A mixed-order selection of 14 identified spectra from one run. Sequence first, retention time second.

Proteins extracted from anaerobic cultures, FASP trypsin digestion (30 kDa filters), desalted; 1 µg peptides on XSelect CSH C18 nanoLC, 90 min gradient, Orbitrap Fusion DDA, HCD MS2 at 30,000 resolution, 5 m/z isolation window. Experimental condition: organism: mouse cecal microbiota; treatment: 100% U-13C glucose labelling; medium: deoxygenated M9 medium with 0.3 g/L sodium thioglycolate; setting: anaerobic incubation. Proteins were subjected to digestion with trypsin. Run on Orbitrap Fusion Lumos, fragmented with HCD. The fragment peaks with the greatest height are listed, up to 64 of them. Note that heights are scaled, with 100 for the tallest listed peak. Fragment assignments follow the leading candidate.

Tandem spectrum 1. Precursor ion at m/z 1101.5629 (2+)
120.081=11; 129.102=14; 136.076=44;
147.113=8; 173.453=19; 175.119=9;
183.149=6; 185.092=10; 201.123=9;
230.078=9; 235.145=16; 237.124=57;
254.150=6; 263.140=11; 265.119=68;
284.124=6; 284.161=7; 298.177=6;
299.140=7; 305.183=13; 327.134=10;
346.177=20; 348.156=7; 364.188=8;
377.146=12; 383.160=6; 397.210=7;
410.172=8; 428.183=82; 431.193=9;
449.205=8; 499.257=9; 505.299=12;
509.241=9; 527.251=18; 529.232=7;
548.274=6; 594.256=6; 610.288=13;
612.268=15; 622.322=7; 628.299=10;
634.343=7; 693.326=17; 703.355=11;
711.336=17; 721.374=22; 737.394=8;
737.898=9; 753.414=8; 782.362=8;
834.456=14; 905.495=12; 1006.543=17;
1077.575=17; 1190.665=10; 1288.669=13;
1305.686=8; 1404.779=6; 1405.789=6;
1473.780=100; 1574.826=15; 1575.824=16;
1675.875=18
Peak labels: 1473.780 y15, 428.183 b3, 265.119 b2, 237.124 a2, 136.076 imm Y, 721.374 y7, 346.177 internal YVT-H2O, 527.251 b4, 1675.875 y17, 711.336 b6-H2O, 1006.543 y10, 1077.575 y11, 1575.824 y16 M+1, 235.145 internal YV-CO, 1574.826 y16, 834.456 y8, 129.102 y1-H2O, 305.183 y3, 1288.669 y13-NH3, 610.288 b5-H2O, 505.299 y5, 905.495 y9, 263.140 internal YV, 1190.665 y12, 327.134 internal YY, 628.299 b5, 509.241 b4-H2O, 201.123 internal VT, 499.257 a4, 737.898 y15 2+ M+1, 1305.686 y13, 364.188 internal YVT, 147.113 y1, 737.394 y15 2+, 410.172 b3-H2O, 634.343 y6, 299.140 internal YY-CO, 397.210 internal PADL, 284.124 internal PAD
Likeliest peptide: TYYVTTPADLATALSESIASK
Reliability: confident
Retention time: 77.8 min

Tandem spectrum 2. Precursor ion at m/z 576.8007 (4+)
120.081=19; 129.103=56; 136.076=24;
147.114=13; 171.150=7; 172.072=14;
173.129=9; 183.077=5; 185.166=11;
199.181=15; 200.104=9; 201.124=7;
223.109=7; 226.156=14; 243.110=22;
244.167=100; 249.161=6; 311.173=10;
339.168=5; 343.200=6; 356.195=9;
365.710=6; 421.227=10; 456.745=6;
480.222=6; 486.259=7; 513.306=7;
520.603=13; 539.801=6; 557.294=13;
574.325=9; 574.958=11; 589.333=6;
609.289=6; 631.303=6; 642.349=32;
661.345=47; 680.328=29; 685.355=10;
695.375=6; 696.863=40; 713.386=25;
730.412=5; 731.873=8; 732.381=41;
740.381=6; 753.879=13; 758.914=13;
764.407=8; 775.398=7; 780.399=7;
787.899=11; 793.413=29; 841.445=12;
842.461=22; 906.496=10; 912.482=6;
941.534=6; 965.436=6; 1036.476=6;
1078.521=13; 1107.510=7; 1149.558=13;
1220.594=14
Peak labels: 244.167 y2, 129.103 a2, 661.345 y13 2+, 732.381 y15 2+, 696.863 y14 2+, 642.349 b6, 713.386 b7, 842.461 y8, 226.156 y2-H2O, 147.114 y1, 841.445 b8, 787.899 y16-NH3 2+, 421.227 b8 2+, 200.104 internal AQ, 731.873 b15 2+, 486.259 internal KLDE, 513.306 b5, 456.745 b9 2+, 941.534 y9, 912.482 b9, 539.801 y10 2+, 695.375 b7-H2O
Likeliest peptide: GVKLDEAQAAGADHVGGEELIPK
Reliability: confident
Retention time: 37.5 min

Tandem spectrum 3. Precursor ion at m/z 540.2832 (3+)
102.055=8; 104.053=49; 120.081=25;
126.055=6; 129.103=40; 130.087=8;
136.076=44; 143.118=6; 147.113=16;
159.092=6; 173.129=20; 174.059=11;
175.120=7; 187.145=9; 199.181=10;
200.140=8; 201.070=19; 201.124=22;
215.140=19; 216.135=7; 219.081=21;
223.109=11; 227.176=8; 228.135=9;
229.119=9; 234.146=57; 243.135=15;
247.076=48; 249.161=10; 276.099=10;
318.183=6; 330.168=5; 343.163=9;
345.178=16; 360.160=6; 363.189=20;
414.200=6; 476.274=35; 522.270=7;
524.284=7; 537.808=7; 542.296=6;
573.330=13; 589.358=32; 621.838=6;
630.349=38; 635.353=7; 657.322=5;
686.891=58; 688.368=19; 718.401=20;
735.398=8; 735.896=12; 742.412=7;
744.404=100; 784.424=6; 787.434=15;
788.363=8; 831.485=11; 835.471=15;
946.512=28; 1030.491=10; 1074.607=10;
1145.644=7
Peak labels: 744.404 y13 2+, 686.891 y12 2+, 234.146 y2, 104.053 imm M, 247.076 b2, 129.103 y1-H2O, 630.349 y11 2+, 476.274 y4, 589.358 y5, 946.512 y8, 201.124 internal DL-CO, 219.081 a2, 718.401 y6, 363.189 y3, 215.140 internal LE-CO, 345.178 y3-H2O, 147.113 y1, 243.135 internal LE, 573.330 y10 2+, 735.896 y13-NH3 2+, 831.485 y7, 199.181 internal IL-CO, 1030.491 b9, 1074.607 y9, 229.119 internal DL, 343.163 internal DLN, 228.135 internal LN, 227.176 internal IL, 788.363 b7, 200.140 internal AK, 102.055 imm E, 130.087 y1-NH3, 735.398 y13-H2O 2+, 216.135 y2-H2O, 537.808 y9 2+, 1145.644 y10, 414.200 internal DLNA, 621.838 y11-NH3 2+, 360.160 b3, 330.168 internal LES
Likeliest peptide: MDLNAKDLEILESK
Reliability: confident
Retention time: 55.0 min

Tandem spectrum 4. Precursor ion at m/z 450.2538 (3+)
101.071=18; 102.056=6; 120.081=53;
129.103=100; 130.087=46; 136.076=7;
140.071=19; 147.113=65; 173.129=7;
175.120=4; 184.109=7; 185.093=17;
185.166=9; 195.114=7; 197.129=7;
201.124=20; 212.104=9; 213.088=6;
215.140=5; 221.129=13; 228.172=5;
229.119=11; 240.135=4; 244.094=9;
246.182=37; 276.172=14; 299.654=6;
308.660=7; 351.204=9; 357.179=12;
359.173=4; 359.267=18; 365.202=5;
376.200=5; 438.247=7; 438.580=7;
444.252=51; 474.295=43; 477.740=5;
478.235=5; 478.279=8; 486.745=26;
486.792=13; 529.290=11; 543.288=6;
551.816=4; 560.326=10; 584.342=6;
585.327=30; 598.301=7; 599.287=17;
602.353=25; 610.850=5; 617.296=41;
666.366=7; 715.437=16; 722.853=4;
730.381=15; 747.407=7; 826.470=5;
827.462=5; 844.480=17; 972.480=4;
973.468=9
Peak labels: 129.103 y1-H2O, 147.113 y1, 120.081 imm F, 444.252 precursor-H2O 3+, 130.087 y1-NH3, 474.295 y4, 617.296 b5-NH3, 246.182 y2, 585.327 y5-NH3, 486.745 b8-H2O 2+, 602.353 y5, 201.124 internal DI-CO, 101.071 a1, 359.267 y3, 844.480 y7, 715.437 y6, 730.381 b6-NH3, 276.172 internal FK, 486.792 y8 2+, 357.179 internal LQD, 229.119 internal DI, 560.326 y9 2+, 212.104 b2-H2O, 244.094 internal QD, 973.468 b8-NH3, 478.279 y8-NH3 2+, 747.407 b6, 308.660 b5-H2O 2+, 102.056 imm E, 213.088 b2-NH3, 584.342 y5-H2O, 543.288 b9-H2O 2+, 228.172 y2-H2O, 365.202 b6-H2O 2+, 827.462 y7-NH3, 826.470 y7-H2O, 610.850 y10 2+, 972.480 b8-H2O, 359.173 b3-H2O, 551.816 y9-NH3 2+
Likeliest peptide: QTFKELQDIVK
Reliability: confident
Retention time: 37.9 min

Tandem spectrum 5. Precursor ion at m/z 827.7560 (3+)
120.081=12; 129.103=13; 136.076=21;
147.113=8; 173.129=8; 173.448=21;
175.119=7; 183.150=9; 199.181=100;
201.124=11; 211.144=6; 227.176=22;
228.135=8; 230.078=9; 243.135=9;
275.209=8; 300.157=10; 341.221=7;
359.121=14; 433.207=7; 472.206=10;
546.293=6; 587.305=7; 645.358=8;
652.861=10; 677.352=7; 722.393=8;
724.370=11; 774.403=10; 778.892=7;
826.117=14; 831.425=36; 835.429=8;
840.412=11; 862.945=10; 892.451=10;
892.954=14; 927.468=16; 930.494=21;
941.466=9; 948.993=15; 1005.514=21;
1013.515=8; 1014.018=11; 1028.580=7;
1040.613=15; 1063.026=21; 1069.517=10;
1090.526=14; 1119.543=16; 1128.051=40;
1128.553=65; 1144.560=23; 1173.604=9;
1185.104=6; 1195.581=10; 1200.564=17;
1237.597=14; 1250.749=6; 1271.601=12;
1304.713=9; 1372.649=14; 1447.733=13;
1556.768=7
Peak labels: 199.181 a2, 1128.553 y20 2+ M+1, 1128.051 y20 2+, 227.176 b2, 136.076 imm Y, 1200.564 y10, 1119.543 y20-NH3 2+, 948.993 y17 2+, 1372.649 y12, 892.954 y16 2+ M+1, 359.121 internal NDE, 129.103 y1-H2O, 1271.601 y11, 1014.018 y18 2+ M+1, 840.412 y7, 472.206 internal INDE, 1069.517 y9, 892.451 y16 2+, 941.466 y8, 835.429 y15 2+, 1013.515 y18 2+, 147.113 y1, 275.209 y2, 341.221 b3, 1556.768 y14, 677.352 y6, 778.892 y14 2+
Likeliest peptide: LINDELNLALTAMQTYEASDKK
Reliability: confident
Retention time: 76.4 min

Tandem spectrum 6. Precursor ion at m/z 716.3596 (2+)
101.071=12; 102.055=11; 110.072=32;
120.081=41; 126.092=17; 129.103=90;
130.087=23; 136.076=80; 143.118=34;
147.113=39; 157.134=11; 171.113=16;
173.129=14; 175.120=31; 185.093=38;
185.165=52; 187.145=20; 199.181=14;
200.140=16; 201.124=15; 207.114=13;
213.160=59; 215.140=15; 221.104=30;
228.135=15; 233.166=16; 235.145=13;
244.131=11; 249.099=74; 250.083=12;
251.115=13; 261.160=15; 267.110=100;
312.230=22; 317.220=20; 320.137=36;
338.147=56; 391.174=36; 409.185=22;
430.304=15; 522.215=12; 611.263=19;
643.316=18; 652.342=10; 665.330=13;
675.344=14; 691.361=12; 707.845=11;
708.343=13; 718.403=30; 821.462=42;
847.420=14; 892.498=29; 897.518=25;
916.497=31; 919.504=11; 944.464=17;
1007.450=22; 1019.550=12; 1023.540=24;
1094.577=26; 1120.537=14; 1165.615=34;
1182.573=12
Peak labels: 267.110 b2, 129.103 y1-H2O, 136.076 imm Y, 249.099 b2-H2O, 338.147 b3, 821.462 y7, 147.113 y1, 320.137 b3-H2O, 391.174 b4-H2O, 143.118 internal LG-CO, 1165.615 y11, 110.072 imm H, 892.498 y8, 1094.577 y10, 1023.540 y9, 130.087 y1-NH3, 409.185 b4, 317.220 y3, 611.263 b6, 171.113 internal LG, 430.304 y4, 708.343 precursor-NH3 2+ M+1, 522.215 b5-H2O, 707.845 precursor-NH3 2+, 102.055 a1
Likeliest peptide: EHAAMAPMYLGIK
Reliability: confident
Probable second peptide in the scan: VLVLC(+57.02)TADAEAAAK, 2+, precursor 716.38. Ions: 213.160 b2, 312.230 b3, 847.420 y9, 1007.450 y10, 1120.537 y11
Retention time: 38.0 min

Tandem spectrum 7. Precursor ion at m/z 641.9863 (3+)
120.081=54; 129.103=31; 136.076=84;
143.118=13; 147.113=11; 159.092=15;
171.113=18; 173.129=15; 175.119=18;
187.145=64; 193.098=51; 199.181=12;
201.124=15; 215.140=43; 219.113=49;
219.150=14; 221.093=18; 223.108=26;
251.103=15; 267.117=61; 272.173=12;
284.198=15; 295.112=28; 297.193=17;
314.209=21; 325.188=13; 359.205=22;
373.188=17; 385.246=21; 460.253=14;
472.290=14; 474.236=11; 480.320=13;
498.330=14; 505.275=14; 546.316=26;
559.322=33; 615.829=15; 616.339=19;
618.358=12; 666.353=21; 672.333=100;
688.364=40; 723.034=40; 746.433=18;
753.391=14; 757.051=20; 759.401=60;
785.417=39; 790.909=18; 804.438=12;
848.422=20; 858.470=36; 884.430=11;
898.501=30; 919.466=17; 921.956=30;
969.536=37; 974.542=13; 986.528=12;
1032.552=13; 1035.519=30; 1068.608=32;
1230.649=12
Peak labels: 672.333 internal PFQVAE, 136.076 imm Y, 759.401 y7, 120.081 imm F, 193.098 a2, 688.364 y6, 858.470 y8, 559.322 y5, 359.205 y3, 666.353 y12 2+, 175.119 y1, 221.093 b2, 373.188 internal PFQ, 615.829 y11 2+, 472.290 y4, 986.528 y9, 272.173 y2, 1230.649 y11, 474.236 internal TPFQ
Likeliest peptide: GYESGVTPFQVAESISPR
Reliability: confident
Retention time: 65.7 min

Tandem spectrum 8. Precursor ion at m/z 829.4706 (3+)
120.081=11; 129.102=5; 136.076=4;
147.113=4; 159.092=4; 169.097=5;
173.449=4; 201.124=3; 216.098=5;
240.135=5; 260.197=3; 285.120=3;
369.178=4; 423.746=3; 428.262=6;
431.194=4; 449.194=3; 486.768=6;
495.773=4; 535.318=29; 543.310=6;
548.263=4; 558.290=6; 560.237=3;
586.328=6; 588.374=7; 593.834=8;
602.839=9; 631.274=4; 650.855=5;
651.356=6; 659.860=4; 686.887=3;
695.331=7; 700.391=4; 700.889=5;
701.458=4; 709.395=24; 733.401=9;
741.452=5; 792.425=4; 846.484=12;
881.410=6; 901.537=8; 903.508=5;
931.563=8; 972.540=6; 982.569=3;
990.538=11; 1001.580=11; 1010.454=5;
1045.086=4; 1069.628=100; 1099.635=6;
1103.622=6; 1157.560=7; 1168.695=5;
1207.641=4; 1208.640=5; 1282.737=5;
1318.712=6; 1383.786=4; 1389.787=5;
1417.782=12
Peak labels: 1069.628 y11, 535.318 y11 2+, 709.395 b14 2+, 1417.782 b14, 846.484 b8, 990.538 b10, 120.081 imm F, 733.401 b7, 602.839 b12 2+, 593.834 b12-H2O 2+, 901.537 y9, 588.374 y6, 1103.622 b11, 543.310 b11-H2O 2+, 486.768 b10-H2O 2+, 651.356 b13-H2O 2+ M+1, 586.328 b6, 1318.712 b13, 428.262 b4, 1282.737 y13, 903.508 b9, 650.855 b13-H2O 2+, 700.889 b14-H2O 2+ M+1, 169.097 internal PA, 216.098 internal TN, 1389.787 a14, 129.102 y1-H2O, 240.135 internal PAA, 1168.695 y12, 700.391 b14-H2O 2+, 369.178 internal PAAE, 1383.786 y14, 701.458 y7, 147.113 y1, 495.773 b10 2+, 659.860 b13 2+, 201.124 internal SL, 423.746 b8 2+, 260.197 y2
Likeliest peptide: RSAIGTFLGSLTNVPAAELGATVLK
Reliability: confident
Retention time: 78.2 min

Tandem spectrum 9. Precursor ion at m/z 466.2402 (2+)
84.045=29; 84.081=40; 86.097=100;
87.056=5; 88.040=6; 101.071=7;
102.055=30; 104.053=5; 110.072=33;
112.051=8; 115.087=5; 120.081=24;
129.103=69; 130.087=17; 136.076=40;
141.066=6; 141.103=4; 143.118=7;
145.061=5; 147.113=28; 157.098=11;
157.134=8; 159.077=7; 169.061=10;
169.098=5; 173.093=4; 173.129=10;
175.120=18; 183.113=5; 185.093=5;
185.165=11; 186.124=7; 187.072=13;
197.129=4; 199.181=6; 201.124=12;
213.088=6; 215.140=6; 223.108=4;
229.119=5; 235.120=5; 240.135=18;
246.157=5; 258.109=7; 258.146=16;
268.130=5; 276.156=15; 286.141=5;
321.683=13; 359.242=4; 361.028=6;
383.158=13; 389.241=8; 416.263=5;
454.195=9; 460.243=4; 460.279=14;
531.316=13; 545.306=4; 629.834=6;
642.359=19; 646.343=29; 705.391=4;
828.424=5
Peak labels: 86.097 imm L/I, 129.103 y1-H2O, 84.081 imm K-NH3, 102.055 a1, 646.343 y6, 84.045 imm E-H2O, 147.113 y1, 130.087 y1-NH3, 258.146 a3, 276.156 y2, 460.279 y4, 531.316 y5, 383.158 b4-H2O, 187.072 b2, 169.061 b2-H2O, 454.195 b5-H2O, 389.241 y3, 159.077 a2, 258.109 internal DAA, 88.040 imm D, 268.130 b3-H2O, 286.141 b3
Likeliest peptide: EGVDAAIEK
Reliability: confident
Retention time: 13.7 min

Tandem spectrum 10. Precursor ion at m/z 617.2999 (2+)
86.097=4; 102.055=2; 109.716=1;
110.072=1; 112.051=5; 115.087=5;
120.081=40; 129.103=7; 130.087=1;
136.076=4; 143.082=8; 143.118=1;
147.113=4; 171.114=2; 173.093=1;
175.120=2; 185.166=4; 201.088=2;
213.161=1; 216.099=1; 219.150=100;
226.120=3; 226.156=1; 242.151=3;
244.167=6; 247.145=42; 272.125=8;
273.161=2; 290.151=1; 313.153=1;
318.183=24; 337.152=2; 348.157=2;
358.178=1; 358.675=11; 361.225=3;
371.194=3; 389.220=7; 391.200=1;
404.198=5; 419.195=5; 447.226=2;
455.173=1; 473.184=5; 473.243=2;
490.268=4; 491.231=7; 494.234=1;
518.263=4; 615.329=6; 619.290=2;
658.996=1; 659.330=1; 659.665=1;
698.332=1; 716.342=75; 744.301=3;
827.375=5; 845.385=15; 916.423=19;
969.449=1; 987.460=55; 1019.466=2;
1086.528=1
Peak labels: 219.150 a2, 716.342 y6, 987.460 y9, 247.145 b2, 120.081 imm F, 318.183 b3, 916.423 y8, 845.385 y7, 358.675 y6 2+, 143.082 internal AA, 272.125 internal AAE, 389.220 b4, 491.231 y4, 129.103 y1-H2O, 244.167 y2, 115.087 internal AA-CO, 473.184 internal PQSC(+57.02), 404.198 y3, 827.375 y7-H2O, 518.263 b5, 490.268 a5, 147.113 y1, 361.225 a4, 371.194 internal VAAE, 226.120 internal PQ, 242.151 internal VAA, 201.088 internal AE, 171.114 internal VA, 102.055 imm E, 619.290 y5, 1086.528 y10, 143.118 internal VA-CO, 494.234 y9 2+, 969.449 y9-H2O, 173.093 internal AE-CO, 130.087 y1-NH3, 698.332 y6-H2O, 226.156 y2-H2O, 216.099 internal QS, 313.153 internal PQS
Likeliest peptide: FVAAEPQSC(+57.02)PK
Reliability: confident
Retention time: 13.4 min

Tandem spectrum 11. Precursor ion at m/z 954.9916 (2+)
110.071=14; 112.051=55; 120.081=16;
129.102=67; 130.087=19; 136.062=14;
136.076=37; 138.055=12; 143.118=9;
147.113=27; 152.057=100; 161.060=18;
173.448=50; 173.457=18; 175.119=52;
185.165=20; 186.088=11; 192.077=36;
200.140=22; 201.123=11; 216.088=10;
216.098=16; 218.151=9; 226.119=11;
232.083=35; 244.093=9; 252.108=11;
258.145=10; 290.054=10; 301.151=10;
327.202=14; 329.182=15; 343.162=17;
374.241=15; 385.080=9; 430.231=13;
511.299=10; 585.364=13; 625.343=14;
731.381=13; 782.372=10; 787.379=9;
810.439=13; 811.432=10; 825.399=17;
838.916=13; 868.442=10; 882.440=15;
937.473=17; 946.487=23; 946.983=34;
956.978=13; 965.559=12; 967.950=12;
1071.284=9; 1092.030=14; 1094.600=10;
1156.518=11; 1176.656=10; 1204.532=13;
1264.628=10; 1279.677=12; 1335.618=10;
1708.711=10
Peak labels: 129.102 y1-H2O, 946.983 precursor-NH3 2+ M+1, 147.113 y1, 946.487 precursor-NH3 2+, 200.140 b2, 130.087 y1-NH3, 825.399 b15 2+, 374.241 y3, 329.182 b3, 110.071 imm H, 625.343 y5, 731.381 y13-H2O 2+, 430.231 b4, 965.559 y8, 1279.677 y11, 1094.600 y9, 511.299 y4
Likeliest peptide: AKETAENAENLLNHNLK
Reliability: confident
Retention time: 25.5 min

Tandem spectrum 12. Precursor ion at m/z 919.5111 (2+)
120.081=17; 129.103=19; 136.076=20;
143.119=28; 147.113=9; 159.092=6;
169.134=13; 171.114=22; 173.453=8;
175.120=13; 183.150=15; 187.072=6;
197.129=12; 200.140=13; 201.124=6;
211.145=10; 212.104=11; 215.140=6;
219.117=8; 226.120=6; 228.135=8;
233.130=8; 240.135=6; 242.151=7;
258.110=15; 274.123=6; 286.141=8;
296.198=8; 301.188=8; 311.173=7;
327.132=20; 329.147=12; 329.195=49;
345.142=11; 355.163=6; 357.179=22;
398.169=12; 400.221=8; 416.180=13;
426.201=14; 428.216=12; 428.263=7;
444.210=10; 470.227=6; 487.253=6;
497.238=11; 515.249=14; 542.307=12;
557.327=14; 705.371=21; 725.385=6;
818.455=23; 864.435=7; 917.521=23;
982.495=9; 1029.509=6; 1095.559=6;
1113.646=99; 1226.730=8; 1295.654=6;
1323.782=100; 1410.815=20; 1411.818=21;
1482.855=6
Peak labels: 1323.782 y12, 1113.646 y10, 329.195 y3, 143.119 a2, 917.521 y8, 818.455 y7, 171.114 b2, 357.179 b4, 705.371 y6, 1411.818 y13 M+1, 136.076 imm Y, 1410.815 y13, 258.110 internal ADA, 183.150 internal PL-CO, 515.249 b6, 557.327 y10 2+, 169.134 internal PV-CO, 175.120 y1, 197.129 internal PV, 428.216 b5, 542.307 y5, 345.142 internal ADAS, 497.238 b6-H2O, 211.145 internal PL, 400.221 a5, 296.198 internal PVV, 286.141 internal VAD, 1226.730 y11, 428.263 y4, 242.151 b3, 311.173 internal NVP, 725.385 b8, 187.072 internal AD, 487.253 a6
Likeliest peptide: AVADASPLPVVLYNVPGR
Reliability: confident
Retention time: 66.3 min

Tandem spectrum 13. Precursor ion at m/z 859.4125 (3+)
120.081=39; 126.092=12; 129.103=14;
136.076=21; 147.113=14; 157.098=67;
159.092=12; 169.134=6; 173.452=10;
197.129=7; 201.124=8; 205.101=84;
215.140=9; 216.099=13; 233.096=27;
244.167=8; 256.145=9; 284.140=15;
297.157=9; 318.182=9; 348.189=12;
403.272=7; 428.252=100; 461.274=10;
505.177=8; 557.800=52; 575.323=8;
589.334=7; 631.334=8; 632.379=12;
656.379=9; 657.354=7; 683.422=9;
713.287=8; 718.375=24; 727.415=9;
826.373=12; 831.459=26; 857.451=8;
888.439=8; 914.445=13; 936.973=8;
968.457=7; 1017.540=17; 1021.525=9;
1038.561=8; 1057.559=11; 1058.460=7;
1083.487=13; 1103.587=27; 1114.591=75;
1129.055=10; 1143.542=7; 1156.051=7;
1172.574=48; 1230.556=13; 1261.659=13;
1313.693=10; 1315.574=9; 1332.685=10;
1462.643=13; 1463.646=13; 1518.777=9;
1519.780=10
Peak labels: 205.101 a2, 1114.591 y10, 557.800 y10 2+, 1172.574 y21 2+, 120.081 imm F, 233.096 b2, 831.459 y8, 718.375 y7, 1017.540 y9, 284.140 internal PW, 147.113 y1, 129.103 y1-H2O, 1463.646 b13 M+1, 216.099 internal TN, 1462.643 b13, 1261.659 y11, 159.092 imm W, 348.189 y4, 1129.055 y20 2+, 461.274 y5, 1519.780 y13 M+1, 1518.777 y13, 256.145 internal PW-CO, 1315.574 b12, 631.334 y11 2+, 589.334 y6, 1143.542 b20 2+, 1058.460 b10
Likeliest peptide: TMSTDTNGHIWAFPWIEQLGSGK
Reliability: confident
Retention time: 76.2 min

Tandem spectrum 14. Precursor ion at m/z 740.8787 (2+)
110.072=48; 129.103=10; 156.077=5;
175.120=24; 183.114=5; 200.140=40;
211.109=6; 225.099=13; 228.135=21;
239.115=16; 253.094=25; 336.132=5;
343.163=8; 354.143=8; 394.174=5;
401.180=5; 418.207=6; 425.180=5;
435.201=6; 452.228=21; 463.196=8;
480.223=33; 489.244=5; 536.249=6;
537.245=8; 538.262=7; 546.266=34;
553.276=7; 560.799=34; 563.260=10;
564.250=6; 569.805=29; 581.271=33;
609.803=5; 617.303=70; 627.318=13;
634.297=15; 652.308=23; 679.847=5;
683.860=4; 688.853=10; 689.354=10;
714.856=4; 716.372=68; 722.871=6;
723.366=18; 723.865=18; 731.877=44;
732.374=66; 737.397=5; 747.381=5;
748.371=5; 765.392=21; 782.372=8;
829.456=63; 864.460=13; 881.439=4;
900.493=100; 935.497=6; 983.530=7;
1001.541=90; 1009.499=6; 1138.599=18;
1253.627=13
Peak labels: 900.493 y9, 1001.541 y10, 617.303 y6, 716.372 y7, 732.374 precursor-NH3 2+, 829.456 y8, 110.072 imm H, 731.877 precursor-H2O 2+, 200.140 a2, 546.266 y5, 560.799 y11-H2O 2+, 480.223 b4, 581.271 b5, 569.805 y11 2+, 253.094 internal DH, 175.120 y1, 652.308 b6, 452.228 a4, 765.392 b7, 228.135 b2, 1138.599 y11, 239.115 internal HT, 634.297 b6-H2O, 627.318 y12 2+, 864.460 b8, 1253.627 y12, 225.099 internal DH-CO, 563.260 b5-H2O, 354.143 internal DHT, 343.163 b3, 463.196 b4-NH3, 983.530 y10-H2O, 553.276 a5, 211.109 b2-NH3, 418.207 y3, 564.250 b5-NH3, 935.497 b9, 425.180 internal DHTA, 748.371 b7-NH3, 336.132 internal DHT-H2O, 489.244 y4, 747.381 b7-H2O, 401.180 y3-NH3, 737.397 a7, 683.860 y13 2+
Likeliest peptide: NLDHTALVAGANER
Reliability: confident
Retention time: 16.6 min